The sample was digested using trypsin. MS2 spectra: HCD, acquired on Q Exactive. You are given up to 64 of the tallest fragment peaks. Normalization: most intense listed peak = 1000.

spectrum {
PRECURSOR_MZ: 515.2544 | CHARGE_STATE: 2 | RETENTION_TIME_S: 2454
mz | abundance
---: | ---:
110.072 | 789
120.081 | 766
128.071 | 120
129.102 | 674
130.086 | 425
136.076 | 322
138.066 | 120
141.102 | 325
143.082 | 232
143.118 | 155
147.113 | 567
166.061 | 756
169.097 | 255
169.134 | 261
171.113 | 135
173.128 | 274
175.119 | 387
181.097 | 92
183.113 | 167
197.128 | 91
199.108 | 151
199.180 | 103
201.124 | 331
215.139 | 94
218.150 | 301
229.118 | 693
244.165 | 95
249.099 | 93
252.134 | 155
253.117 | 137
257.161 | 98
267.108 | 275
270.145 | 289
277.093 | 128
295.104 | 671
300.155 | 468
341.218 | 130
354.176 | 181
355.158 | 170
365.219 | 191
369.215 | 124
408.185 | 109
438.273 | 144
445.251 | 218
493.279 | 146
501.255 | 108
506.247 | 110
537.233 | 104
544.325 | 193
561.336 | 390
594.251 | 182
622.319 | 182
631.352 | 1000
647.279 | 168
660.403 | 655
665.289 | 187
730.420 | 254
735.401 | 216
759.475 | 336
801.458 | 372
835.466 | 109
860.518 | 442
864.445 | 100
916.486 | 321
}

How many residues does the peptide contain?
Residue count: 9.

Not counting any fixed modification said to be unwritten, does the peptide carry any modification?
Yes. On the peptide: formylation on the N-terminus.

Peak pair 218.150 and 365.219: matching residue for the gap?
The two peaks differ by 147.069; this matches phenylalanine (F), residue mass 147.068.

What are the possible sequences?
[Formyl]-HEIEGAFAK
Assignment confidence: 90%

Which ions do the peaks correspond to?
mz,ion
110.072,imm(H)
120.081,imm(F)
129.102,y1-H2O
130.086,y1-NH3
138.066,a1
147.113,y1
166.061,b1
201.124,y2-NH3
218.150,y2
267.108,a2
277.093,b2-H2O
295.104,b2
300.155,int. IEG
365.219,y3
408.185,b3
493.279,y5
506.247,p-H2O^2
537.233,b4
594.251,b5
622.319,y6
647.279,b6-H2O
665.289,b6
735.401,y7
864.445,y8

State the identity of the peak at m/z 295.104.
The peak at m/z 295.104 is b2: the first 2 residues (HE), charge 1+.